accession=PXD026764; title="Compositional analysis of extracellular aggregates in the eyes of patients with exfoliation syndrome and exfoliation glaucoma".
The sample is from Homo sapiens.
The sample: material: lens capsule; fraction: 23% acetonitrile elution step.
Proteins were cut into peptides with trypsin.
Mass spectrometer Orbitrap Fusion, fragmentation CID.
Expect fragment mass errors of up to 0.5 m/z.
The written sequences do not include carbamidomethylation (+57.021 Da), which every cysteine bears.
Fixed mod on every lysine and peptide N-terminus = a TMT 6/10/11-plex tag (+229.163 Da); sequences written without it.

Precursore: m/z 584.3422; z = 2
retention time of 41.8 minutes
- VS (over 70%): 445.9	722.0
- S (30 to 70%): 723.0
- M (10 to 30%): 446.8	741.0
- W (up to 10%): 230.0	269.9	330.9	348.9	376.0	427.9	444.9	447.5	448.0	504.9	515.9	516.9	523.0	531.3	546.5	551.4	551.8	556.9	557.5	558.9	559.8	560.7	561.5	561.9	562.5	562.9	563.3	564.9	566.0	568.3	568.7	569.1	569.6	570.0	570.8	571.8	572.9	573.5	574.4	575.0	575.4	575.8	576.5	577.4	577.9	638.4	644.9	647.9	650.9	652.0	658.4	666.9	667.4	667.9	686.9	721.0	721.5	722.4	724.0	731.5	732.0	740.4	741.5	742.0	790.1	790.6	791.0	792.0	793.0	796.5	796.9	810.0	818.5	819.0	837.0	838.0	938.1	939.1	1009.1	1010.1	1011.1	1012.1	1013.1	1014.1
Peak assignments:
m/z 376.0: y1 +K
m/z 650.9: y4 +AGF
m/z 722.0: y5 +A
m/z 837.0: y6 +N[+0.9840]
m/z 330.9: b1 +T
m/z 445.9: b2 +N[+0.9840]
m/z 516.9: b3 +A
m/z 575.0: p-H2O++
m/z 446.8: b2 13C
m/z 838.0: y6 13C
Peptide matches:
#1 TN[+0.9840]AAGFK - fairly high
Modified residues: deamidation on N2; Calculated monoisotopic mass: 1166.6701 Da; Error: -0.2 ppm; Explained intensity: 52%; Bond coverage: 4 of 6; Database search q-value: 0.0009; Protein: Proprotein convertase subtilisin/kexin type 5 (PCSK5, Q92824); Neutral mass: 1166.670 Da